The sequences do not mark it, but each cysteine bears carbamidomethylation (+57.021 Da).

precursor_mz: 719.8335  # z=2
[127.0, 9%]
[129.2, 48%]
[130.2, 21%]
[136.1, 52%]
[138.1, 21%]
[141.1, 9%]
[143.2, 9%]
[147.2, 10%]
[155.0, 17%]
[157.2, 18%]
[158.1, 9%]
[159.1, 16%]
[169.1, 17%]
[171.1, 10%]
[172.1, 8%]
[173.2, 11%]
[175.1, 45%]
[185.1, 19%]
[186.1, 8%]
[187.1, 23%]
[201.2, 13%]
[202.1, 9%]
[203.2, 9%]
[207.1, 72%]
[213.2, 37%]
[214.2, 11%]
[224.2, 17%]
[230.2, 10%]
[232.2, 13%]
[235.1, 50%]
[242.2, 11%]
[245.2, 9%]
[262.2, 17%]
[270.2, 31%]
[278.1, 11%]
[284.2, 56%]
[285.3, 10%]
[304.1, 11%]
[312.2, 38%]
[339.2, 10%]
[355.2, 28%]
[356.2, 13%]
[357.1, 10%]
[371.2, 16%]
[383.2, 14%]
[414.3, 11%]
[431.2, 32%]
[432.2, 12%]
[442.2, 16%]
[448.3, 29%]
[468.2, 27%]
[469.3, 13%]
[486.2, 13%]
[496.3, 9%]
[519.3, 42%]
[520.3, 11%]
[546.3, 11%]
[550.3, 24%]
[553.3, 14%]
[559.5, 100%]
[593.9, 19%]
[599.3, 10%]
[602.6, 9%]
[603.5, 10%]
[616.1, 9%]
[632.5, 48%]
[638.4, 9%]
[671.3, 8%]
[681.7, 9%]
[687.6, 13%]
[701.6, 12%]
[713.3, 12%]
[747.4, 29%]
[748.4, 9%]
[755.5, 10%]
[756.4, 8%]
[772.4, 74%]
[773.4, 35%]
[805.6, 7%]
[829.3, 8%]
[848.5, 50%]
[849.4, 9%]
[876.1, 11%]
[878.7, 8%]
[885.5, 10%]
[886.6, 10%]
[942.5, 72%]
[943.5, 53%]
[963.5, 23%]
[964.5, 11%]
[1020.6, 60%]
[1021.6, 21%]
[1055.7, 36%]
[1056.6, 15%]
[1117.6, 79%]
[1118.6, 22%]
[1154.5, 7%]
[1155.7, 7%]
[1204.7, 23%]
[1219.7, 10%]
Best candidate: AYSPGDTDLAWSR
Assignment confidence: 99%
Runners-up: n/a
Monoisotopic mass: 1437.6525 Da; Mass error: -0.0 ppm; Measured neutral mass: 1437.652 Da; Order taken from the database: A1-Y2
Peak identities:
136.1 imm. Y
157.2 y1-H2O+
159.1 imm. W
175.1 y1+
207.1 a2+
235.1 b2+
245.2 y2-NH3+
262.2 y2+
304.1 b3-H2O+
431.2 y3-NH3+
432.2 y3-NH3+ 13C
448.3 y3+
519.3 y4+
520.3 y4+ 13C
559.5 y10++
632.5 y5+
747.4 y6+
748.4 y6+ 13C
848.5 y7+
849.4 y7+ 13C
963.5 y8+
964.5 y8+ 13C
1020.6 y9+
1021.6 y9+ 13C
1117.6 y10+
1118.6 y10+ 13C
1204.7 y11+

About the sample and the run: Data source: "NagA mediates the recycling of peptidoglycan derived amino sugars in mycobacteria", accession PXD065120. Biological source: Mycolicibacterium smegmatis. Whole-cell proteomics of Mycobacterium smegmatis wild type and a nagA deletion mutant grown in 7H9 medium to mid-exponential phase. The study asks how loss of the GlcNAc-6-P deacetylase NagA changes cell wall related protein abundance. The sample: material: whole cells; medium: Middlebrook 7H9; time: mid-exponential phase (OD600 0.8); genotype: wild type. Protease: trypsin. Recorded on Orbitrap Fusion. Fragment m/z values are accurate only to about 0.5.